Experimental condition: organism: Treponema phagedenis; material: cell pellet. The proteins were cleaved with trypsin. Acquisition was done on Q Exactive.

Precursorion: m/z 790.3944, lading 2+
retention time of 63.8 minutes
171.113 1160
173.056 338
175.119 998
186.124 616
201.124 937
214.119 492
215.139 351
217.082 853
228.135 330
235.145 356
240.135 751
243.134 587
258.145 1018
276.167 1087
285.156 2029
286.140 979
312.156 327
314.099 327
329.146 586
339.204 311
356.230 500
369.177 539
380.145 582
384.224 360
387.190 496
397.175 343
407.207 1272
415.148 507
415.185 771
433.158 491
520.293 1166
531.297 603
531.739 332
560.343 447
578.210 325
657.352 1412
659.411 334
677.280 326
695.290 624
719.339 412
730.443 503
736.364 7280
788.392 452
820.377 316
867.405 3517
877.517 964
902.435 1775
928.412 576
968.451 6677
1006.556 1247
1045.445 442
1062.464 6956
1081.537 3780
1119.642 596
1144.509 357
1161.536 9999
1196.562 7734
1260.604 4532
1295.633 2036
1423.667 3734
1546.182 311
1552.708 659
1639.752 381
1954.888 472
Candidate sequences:
  GLNVDLTMPSFETR | 99%
Mods: none | Formula: C68H110N18O23S | Calculated mass: 1578.7712 Da | Bonds covered: 9 of 13 | From protein: Chromosomal replication initiator protein DnaA (dnaA, A0A0B7GSL8) | Precursor neutral mass: 1578.774 Da
Annotated peaks: 171.113 -> b2, 175.119 -> y1, 186.124 -> int. NV-CO, 214.119 -> int. NV, 215.139 -> int. LT, 228.135 -> int. LN, 276.167 -> y2, 285.156 -> b3, 329.146 -> int. NVD, 356.230 -> a4, 384.224 -> b4, 719.339 -> y6-NH3, 736.364 -> y6, 867.405 -> y7, 968.451 -> y8, 1081.537 -> y9, 1196.562 -> y10, 1295.633 -> y11
Likely co-fragmented peptide: SSADTLEFAVAASALK (2+, m/z 790.91): 560.343 -> y6, 659.411 -> y7, 730.443 -> y8, 877.517 -> y9, 1006.556 -> y10, 1119.642 -> y11